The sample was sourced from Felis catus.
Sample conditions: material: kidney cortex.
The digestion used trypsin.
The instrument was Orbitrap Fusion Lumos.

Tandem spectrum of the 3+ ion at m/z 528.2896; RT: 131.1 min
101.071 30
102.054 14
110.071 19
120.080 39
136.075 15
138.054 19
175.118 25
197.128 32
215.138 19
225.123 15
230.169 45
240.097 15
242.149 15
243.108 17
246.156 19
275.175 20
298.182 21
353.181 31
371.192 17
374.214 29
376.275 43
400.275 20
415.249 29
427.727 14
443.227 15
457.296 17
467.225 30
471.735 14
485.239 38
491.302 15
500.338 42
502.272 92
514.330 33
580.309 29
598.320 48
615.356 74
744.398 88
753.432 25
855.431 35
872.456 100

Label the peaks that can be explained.
y1 at 175.118, y2 at 246.156, y3 at 374.214, y4 at 502.272, y5 at 615.356, y6 at 744.398, y7 at 872.456, b3 at 371.192, b4 at 485.239, b5 at 598.320, y7-NH3 at 855.431, y7-H2O++ at 427.727, b2-H2O at 225.123, b3-H2O at 353.181, b4-H2O at 467.225, b5-H2O at 580.309, a1 at 102.054, a2 at 215.138, internal LQ at 242.149, internal QN at 243.108, imm. Q at 101.071

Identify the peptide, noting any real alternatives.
{"ELQNLIQELQQAR": "99%"}

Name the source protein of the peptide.
Calbindin (CALB1, A0ABI7YP69), residues 35 to 47.